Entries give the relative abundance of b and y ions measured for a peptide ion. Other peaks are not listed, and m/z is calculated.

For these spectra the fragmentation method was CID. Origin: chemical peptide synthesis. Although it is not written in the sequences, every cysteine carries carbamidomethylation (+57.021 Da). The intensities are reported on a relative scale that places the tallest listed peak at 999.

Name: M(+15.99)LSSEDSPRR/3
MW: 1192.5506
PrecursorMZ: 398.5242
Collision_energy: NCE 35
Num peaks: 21
166.114 2 y2(2+)
175.119 23 y1
214.640 8 y3(2+)
258.156 300 y4(2+)
261.127 137 b2
315.670 105 y5(2+)
331.220 13 y2
348.159 31 b3
380.191 63 y6(2+)
423.707 141 y7(2+)
428.273 9 y3
435.191 8 b4
467.223 999 y8(2+)
510.227 11 b9(2+)
515.305 21 y4
523.765 127 y9(2+)
564.233 7 b5
630.332 3 y5
679.260 25 b6
759.374 2 y6
766.292 1 b7

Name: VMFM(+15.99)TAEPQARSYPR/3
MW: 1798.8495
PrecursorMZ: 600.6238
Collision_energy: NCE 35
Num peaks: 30
175.119 9 y1
218.121 2 y3(2+)
231.116 83 b2
272.172 6 y2
375.206 17 y6(2+)
378.185 64 b3
435.235 11 y3
439.236 7 y7(2+)
487.762 411 y8(2+)
522.267 20 y4
525.220 98 b4
552.283 259 y9(2+)
587.802 286 y10(2+)
626.268 121 b5
638.326 557 y11(2+)
678.368 1 y5
683.318 7 b12(2+)
697.305 41 b6
711.843 450 y12(2+)
749.405 2 y6
785.378 999 y13(2+)
813.376 6 b14(2+)
826.347 81 b7
850.898 64 y14(2+)
877.464 1 y7
923.400 20 b8
974.517 9 y8
1051.459 1 b9
1103.559 1 y9
1122.496 1 b10

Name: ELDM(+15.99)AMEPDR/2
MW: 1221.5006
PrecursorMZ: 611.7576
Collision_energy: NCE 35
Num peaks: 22
175.119 23 y1
243.134 21 b2
290.146 12 y2
324.145 27 y5(2+)
358.161 17 b3
359.663 18 y6(2+)
387.199 999 y3
433.181 27 y7(2+)
490.694 108 y8(2+)
505.196 27 b4
516.241 620 y4
547.236 35 y9(2+)
576.233 115 b5
647.282 223 y5
707.274 96 b6
718.319 165 y6
836.316 160 b7
865.354 35 y7
933.369 8 b8
980.381 98 y8
1048.396 29 b9
1093.465 30 y9

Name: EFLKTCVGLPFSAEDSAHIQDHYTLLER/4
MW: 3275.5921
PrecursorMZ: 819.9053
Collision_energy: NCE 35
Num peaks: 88
277.118 8 b2
304.162 1 y2
311.171 7 y7(3+)
316.192 2 y5(2+)
349.514 1 y8(3+)
390.191 5 b6(2+)
390.202 5 b3
392.200 5 y9(3+)
417.246 4 y3
429.895 4 y10(3+)
466.253 17 y7(2+)
468.236 3 b8(2+)
475.581 3 y11(3+)
499.260 5 y12(3+)
518.297 6 b4
523.767 2 y8(2+)
524.778 11 b9(2+)
528.271 19 y13(3+)
530.330 6 y4
566.613 6 y14(3+)
573.305 4 b10(2+)
587.796 4 y9(2+)
609.627 12 y15(3+)
619.345 8 b5
631.377 22 y5
633.306 21 y16(3+)
644.338 22 y10(2+)
646.839 7 b11(2+)
662.317 44 y17(3+)
663.984 4 b18(3+)
690.355 31 b12(2+)
701.679 7 b19(3+)
711.340 4 y18(3+)
712.868 36 y11(2+)
725.874 15 b13(2+)
743.691 999 y19(3+)
748.386 50 y12(2+)
779.376 19 b6
781.385 70 y20(3+)
790.395 18 b14(2+)
791.902 125 y13(2+)
794.441 46 y6
800.392 51 y21(3+)
828.393 11 b22(3+)
833.415 14 y22(3+)
849.416 49 y14(2+)
878.444 29 b7
882.748 28 b23(3+)
886.759 20 y23(3+)
891.424 2 b16(2+)
913.937 159 y15(2+)
916.431 18 b24(3+)
920.441 37 y24(3+)
926.943 19 b17(2+)
931.500 22 y7
935.466 80 b8
963.140 59 y25(3+)
992.972 279 y17(2+)
995.472 18 b18(2+)
1000.834 72 y26(3+)
1034.834 51 b27(3+)
1046.526 10 y8
1048.550 231 b9
1049.857 88 y27(3+)
1052.014 23 b19(2+)
1066.506 108 y18(2+)
1115.032 375 y19(2+)
1116.044 47 b20(2+)
1145.602 6 b10
1173.557 20 b21(2+)
1174.585 9 y9
1242.087 7 b22(2+)
1249.619 9 y22(2+)
1287.669 5 y10
1292.671 5 b11
1323.618 1 b23(2+)
1329.635 3 y23(2+)
1379.703 1 b12
1380.158 1 y24(2+)
1424.728 2 y11
1430.684 2 b25(2+)
1444.206 4 y25(2+)
1450.740 1 b13
1495.765 1 y12
1574.282 1 y27(2+)
1582.797 4 y13
1694.809 2 b15
1826.867 1 y15

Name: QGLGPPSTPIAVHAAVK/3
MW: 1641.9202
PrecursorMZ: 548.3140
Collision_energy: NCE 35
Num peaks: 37
159.113 1 y3(2+)
186.087 9 b2
246.181 8 y2
263.161 19 y5(2+)
299.171 68 b3
312.695 18 y6(2+)
317.218 12 y3
348.214 43 y7(2+)
356.193 31 b4
388.255 27 y4
453.246 617 b5
453.282 617 y9(2+)
503.806 115 y10(2+)
525.314 87 y5
550.298 1 b6
595.848 412 y12(2+)
624.383 85 y6
628.343 4 b13(2+)
637.330 8 b7
644.375 999 y13(2+)
663.862 24 b14(2+)
672.885 657 y14(2+)
695.420 117 y7
699.380 25 b15(2+)
729.427 173 y15(2+)
738.378 38 b8
748.915 23 b16(2+)
757.938 38 y16(2+)
808.504 19 y8
835.431 26 b9
905.557 124 y9
948.515 9 b10
1006.604 4 y10
1019.552 1 b11
1093.636 3 y11
1118.620 1 b12
1190.689 3 y12

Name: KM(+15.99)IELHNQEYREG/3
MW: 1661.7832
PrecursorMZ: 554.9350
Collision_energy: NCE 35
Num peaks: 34
181.095 1 y3(2+)
195.114 22 b3(2+)
205.082 5 y2
276.138 22 b2
316.178 4 b5(2+)
327.148 4 y5(2+)
361.183 54 y3
384.707 93 b6(2+)
389.222 20 b3
391.177 21 y6(2+)
441.729 109 b7(2+)
448.199 71 y7(2+)
505.758 88 b8(2+)
516.728 574 y8(2+)
518.264 273 b4
524.246 566 y4
570.279 70 b9(2+)
573.270 259 y9(2+)
631.348 92 b5
637.792 54 y10(2+)
651.811 24 b10(2+)
653.289 195 y5
694.334 439 y11(2+)
729.862 55 b11(2+)
767.851 999 y12(2+)
768.407 999 b6
781.348 190 y6
794.383 41 b12(2+)
882.450 18 b7
895.390 324 y7
1010.509 3 b8
1032.449 29 y8
1145.533 9 y9
1274.576 14 y10

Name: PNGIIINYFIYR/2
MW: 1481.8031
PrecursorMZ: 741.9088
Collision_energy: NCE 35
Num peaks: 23
212.103 18 b2
269.124 118 b3
338.182 99 y2
382.208 206 b4
451.266 99 y3
495.293 167 b5
551.308 21 y8(2+)
598.335 195 y4
608.377 133 b6
636.361 13 y10(2+)
693.382 15 y11(2+)
722.420 46 b7
761.398 173 y5
875.441 478 y6
885.483 42 b8
988.525 760 y7
1032.551 27 b9
1101.609 999 y8
1145.635 39 b10
1214.693 80 y9
1271.715 201 y10
1308.699 29 b11
1385.758 28 y11

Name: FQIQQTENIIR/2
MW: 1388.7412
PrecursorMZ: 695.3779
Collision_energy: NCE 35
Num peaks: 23
276.134 649 b2
288.203 181 y2
373.214 4 y6(2+)
389.218 232 b3
401.287 90 y3
437.243 2 y7(2+)
501.272 25 y8(2+)
515.330 230 y4
517.277 128 b4
557.814 186 y9(2+)
621.844 60 y10(2+)
644.373 231 y5
645.336 218 b5
745.420 494 y6
746.383 222 b6
873.479 583 y7
875.426 91 b7
989.469 32 b8
1001.537 861 y8
1102.553 150 b9
1114.621 999 y9
1215.637 164 b10
1242.680 5 y10

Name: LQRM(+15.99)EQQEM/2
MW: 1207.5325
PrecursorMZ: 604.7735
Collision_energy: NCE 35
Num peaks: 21
242.150 69 b2
273.147 1 b4(2+)
279.101 54 y2
337.668 7 b5(2+)
398.251 60 b3
401.697 35 b6(2+)
407.159 63 y3
465.727 129 b7(2+)
484.202 17 y7(2+)
530.248 999 b8(2+)
535.218 34 y4
545.286 53 b4
548.232 40 y8(2+)
664.261 8 y5
674.329 143 b5
802.388 338 b6
811.296 32 y6
930.446 316 b7
967.397 147 y7
1059.489 25 b8
1095.456 5 y8

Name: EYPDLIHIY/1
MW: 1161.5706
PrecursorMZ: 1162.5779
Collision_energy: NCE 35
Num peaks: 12
390.166 1 b3
432.224 189 y3
505.193 1 b4
545.308 34 y4
618.277 19 b5
658.392 50 y5
731.361 63 b6
773.419 7 y6
868.420 335 b7
870.472 176 y7
981.504 999 b8
1033.535 75 y8

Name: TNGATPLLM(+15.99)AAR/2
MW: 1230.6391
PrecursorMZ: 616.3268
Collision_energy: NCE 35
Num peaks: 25
175.119 6 y1
216.098 37 b2
246.156 14 y2
273.119 39 b3
317.193 30 y3
344.156 58 b4
394.228 39 y7(2+)
445.204 140 b5
464.229 66 y4
480.271 4 y9(2+)
508.781 22 y10(2+)
542.257 7 b6
565.803 13 y11(2+)
577.313 72 y5
655.341 13 b7
690.397 18 y6
768.425 20 b8
787.449 999 y7
888.497 288 y8
915.460 13 b9
959.534 41 y9
986.498 10 b10
1016.556 139 y10
1057.535 14 b11
1130.599 1 y11

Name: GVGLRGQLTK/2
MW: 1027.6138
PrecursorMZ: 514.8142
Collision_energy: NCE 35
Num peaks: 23
147.113 75 y1
157.097 47 b2
214.119 60 b3
242.156 34 b5(2+)
248.160 290 y2
327.203 41 b4
334.696 19 b7(2+)
361.245 103 y3
391.238 56 b8(2+)
408.259 73 y7(2+)
436.769 338 y8(2+)
441.761 138 b9(2+)
483.304 355 b5
486.303 214 y9(2+)
489.303 81 y4
540.325 40 b6
546.325 109 y5
668.384 286 b7
702.426 90 y6
781.468 860 b8
815.510 58 y7
872.531 235 y8
882.516 999 b9

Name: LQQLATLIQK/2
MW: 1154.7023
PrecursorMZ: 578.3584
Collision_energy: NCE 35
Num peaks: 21
242.150 331 b2
275.171 59 y2
301.697 1 y5(2+)
337.216 2 y6(2+)
370.208 184 b3
388.255 111 y3
393.758 1 y7(2+)
457.787 52 y8(2+)
483.293 170 b4
501.340 130 y4
521.816 71 y9(2+)
554.330 130 b5
602.387 239 y5
655.377 71 b6
673.424 396 y6
768.461 85 b7
786.508 342 y7
881.545 70 b8
914.567 999 y8
1009.604 86 b9
1042.625 4 y9

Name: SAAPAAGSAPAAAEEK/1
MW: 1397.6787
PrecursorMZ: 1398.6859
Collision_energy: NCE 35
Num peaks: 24
398.203 4 b5
405.198 2 y3
469.241 13 b6
476.235 26 y4
526.262 25 b7
547.272 51 y5
613.294 14 b8
618.309 11 y6
684.331 47 b9
715.362 894 y7
781.384 11 b10
786.399 199 y8
852.421 29 b11
873.431 109 y9
923.458 45 b12
930.453 279 y10
994.495 46 b13
1001.490 245 y11
1072.527 44 y12
1123.538 95 b14
1169.580 999 y13
1240.617 348 y14
1252.580 77 b15
1311.654 15 y15